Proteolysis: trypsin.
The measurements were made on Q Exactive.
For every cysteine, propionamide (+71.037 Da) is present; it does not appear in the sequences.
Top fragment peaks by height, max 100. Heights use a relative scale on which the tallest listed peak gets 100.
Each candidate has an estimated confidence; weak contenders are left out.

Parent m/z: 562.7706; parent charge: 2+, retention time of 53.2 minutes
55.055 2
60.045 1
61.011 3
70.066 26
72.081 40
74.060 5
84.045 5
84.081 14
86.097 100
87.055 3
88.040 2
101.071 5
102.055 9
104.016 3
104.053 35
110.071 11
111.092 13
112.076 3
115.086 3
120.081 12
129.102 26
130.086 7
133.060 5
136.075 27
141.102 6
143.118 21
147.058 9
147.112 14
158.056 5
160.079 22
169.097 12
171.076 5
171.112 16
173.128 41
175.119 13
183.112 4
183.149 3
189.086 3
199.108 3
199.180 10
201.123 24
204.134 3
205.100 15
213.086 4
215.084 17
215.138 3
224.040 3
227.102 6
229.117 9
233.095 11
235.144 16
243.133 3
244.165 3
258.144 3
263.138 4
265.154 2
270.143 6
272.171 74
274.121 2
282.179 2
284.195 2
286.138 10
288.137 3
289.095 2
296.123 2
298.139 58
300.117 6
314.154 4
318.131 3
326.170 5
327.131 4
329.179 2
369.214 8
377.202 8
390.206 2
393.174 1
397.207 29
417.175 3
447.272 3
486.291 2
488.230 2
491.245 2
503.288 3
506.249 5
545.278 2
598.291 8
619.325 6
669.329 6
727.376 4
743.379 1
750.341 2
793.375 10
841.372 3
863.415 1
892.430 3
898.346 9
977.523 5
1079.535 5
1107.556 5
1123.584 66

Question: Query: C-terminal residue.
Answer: K, that is, lysine.

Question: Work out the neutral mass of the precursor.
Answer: Evaluating 2 × (m/z − 1.00728) gives 1123.527 Da.

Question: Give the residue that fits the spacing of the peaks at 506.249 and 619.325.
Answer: Gap 113.076: leucine or isoleucine (L/I), residue mass 113.084.

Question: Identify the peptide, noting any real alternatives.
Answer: MTVCLETEK
P(correct): 99%

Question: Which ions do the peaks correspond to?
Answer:
72.081 imm V
74.060 imm T
84.045 imm E-18
84.081 imm K-17
86.097 imm L/I
102.055 imm E
104.053 imm M
129.102 y1-18
130.086 y1-17
147.112 y1
205.100 a2
215.084 b2-18
233.095 b2
258.144 y2-18
314.154 b3-18
377.202 y3
488.230 y4-18
506.249 y4
619.325 y5
793.375 y6
Probable co-eluting peptide: GLLGDAPNDPR, charge 2, m/z 562.79; its peaks: b2 171.112, y1 175.119, y2 272.171, b3 284.195, y5 598.291, y6 669.329, y8 841.372